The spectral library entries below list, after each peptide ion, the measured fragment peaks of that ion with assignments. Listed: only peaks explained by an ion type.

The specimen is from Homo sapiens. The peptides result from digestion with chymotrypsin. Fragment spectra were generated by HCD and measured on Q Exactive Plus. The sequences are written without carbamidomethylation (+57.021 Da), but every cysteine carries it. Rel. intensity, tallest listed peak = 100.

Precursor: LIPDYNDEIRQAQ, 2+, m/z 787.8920
101.071  8.65 "imm Q"
130.050  8.04 "y1-NH3"
136.076  18.59 "imm Y"
147.076  20.48 "y1"
185.092  17.18 "int. PD-CO"
199.180  53.86 "a2"
213.087  39.04 "int. PD"
218.114  8.54 "y2"
227.175  13.11 "b2"
376.150  10.34 "int. PDY"
490.189  6.51 "int. PDYN"
502.274  23.03 "y4"
605.219  12.56 "int. PDYND"
615.357  15.89 "y5"
665.801  9.54 "y11-H2O++"
666.297  19.65 "y11-NH3++"
674.810  100.00 "y11++"
744.399  20.90 "y6"
859.426  18.74 "y7"
973.471  22.71 "y8"
1136.532  31.30 "y9"
1251.561  22.64 "y10"
1348.611  53.03 "y11"
P(correct): 99%